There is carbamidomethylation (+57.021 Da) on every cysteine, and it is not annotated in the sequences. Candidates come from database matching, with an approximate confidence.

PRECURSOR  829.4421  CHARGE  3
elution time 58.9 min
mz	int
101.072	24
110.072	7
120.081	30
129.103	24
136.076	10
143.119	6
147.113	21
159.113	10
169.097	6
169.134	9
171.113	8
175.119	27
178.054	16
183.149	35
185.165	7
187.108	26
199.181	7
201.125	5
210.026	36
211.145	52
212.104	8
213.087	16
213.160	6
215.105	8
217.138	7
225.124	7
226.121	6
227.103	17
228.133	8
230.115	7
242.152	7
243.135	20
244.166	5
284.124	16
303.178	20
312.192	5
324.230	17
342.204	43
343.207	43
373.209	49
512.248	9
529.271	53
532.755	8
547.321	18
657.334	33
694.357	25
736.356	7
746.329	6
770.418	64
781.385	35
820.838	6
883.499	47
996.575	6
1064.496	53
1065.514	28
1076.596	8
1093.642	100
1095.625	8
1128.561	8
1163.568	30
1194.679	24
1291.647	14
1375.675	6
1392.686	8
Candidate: SVIQHESPADVQTPLIIQPEQR at M+1
Posterior probability: 0.90
Mods: none
Explained intensity: 68%
Cleavages seen: 14 of 21
Labelled peaks: 175.119 -> y1+; 303.178 -> y2+; 529.271 -> y4+; 657.334 -> y5+; 770.418 -> y6+; 883.499 -> y7+; 996.575 -> y8+; 1093.642 -> y9+; 547.321 -> y9++; 1194.679 -> y10+; 187.108 -> b2+; 694.357 -> b6+; 781.385 -> b7+; 1064.496 -> b10+; 532.755 -> b10++; 1163.568 -> b11+; 1291.647 -> b12+; 1392.686 -> b13+; 512.248 -> y4-NH3+; 1076.596 -> y9-NH3+; 169.097 -> b2-H2O+; 1375.675 -> b13-NH3+; 736.356 -> b14-H2O++; 159.113 -> a2+; 183.149 -> int. PL-CO; 185.165 -> int. VI-CO; 211.145 -> int. PL; 212.104 -> int. QT-H2O; 213.160 -> int. VI; 215.105 -> int. DV; 226.121 -> int. QP; 227.103 -> int. PE; 228.133 -> int. VQ; 230.115 -> int. QT; 242.152 -> int. IQ; 284.124 -> int. PAD; 312.192 -> int. TPL; 324.230 -> int. PLI; 101.072 -> imm Q; 110.072 -> imm H

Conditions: Organism of origin: Homo sapiens. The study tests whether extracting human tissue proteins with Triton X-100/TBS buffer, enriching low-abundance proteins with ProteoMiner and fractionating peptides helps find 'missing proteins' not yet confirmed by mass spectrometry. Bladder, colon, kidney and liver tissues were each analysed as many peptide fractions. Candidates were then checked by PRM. Sample conditions: material: colon tissue; method: LC-MS/MS, Q Exactive HF. The experiment used HCD for fragmentation.